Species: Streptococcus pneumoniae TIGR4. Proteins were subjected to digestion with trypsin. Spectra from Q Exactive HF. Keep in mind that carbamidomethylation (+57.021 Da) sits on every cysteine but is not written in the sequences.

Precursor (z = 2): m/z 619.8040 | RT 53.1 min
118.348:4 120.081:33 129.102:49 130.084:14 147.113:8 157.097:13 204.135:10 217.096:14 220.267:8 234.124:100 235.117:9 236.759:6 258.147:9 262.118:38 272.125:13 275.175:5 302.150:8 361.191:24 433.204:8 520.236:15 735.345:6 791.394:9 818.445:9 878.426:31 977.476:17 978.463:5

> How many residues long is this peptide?
13 residues in total.

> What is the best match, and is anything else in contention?
1. NFVSGLTSGGDKG (confident)

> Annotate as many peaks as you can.
204.135	y2+
433.204	y5+
520.236	y6+
791.394	y9+
878.426	y10+
977.476	y11+
262.118	b2+
361.191	b3+
234.124	a2+
258.147	SGL internal
120.081	imm(F)

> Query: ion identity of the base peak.
The peak at m/z 234.124 comes from a2+, that is, the first 2 residues (NF), charge 1+, minus CO.